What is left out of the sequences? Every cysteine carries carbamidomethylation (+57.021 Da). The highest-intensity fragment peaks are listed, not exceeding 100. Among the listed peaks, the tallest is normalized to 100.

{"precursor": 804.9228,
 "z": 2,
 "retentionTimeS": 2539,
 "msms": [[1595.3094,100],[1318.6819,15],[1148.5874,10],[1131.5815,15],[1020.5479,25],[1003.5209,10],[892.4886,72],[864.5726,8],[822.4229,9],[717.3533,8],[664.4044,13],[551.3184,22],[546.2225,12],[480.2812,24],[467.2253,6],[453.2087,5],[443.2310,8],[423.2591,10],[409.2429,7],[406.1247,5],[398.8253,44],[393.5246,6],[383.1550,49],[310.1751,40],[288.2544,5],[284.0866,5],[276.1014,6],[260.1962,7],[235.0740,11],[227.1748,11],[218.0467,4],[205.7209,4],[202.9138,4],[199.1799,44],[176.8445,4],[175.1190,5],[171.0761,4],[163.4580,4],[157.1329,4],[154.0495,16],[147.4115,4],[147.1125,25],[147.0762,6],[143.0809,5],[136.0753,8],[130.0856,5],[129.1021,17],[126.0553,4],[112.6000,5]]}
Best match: IISM[Oxidation]QQGGNLAAVYK [0.99]
Mods: oxidation on M4; Elemental formula: C70H117N19O22S; Mass error: -1.9 ppm; Matched intensity: 51%; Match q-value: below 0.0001; Neutral mass: 1607.831 Da; Residues the ladder does not order: S3-Q5, G7-N9
Peak assignments:
147.1125,y1
310.1751,y2
409.2429,y3
480.2812,y4
551.3184,y5
664.4044,y6
892.4886,y9
1020.5479,y10
227.1748,b2
717.3533,b6
129.1021,y1-H2O
130.0856,y1-NH3
1003.5209,y10-NH3
1131.5815,y11-NH3
443.2310,b4-H2O
199.1799,a2
143.0809,internal AA
235.0740,internal SM[Oxidation]
276.1014,internal M[Oxidation]Q
136.0753,Y immonium

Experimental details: Sample: Schistosoma mansoni. Sample conditions: material: esophageal fragment of adult worm; time: adult, 45 days after mouse infection. Proteolysis was carried out with trypsin. Which instrument? Q Exactive HF.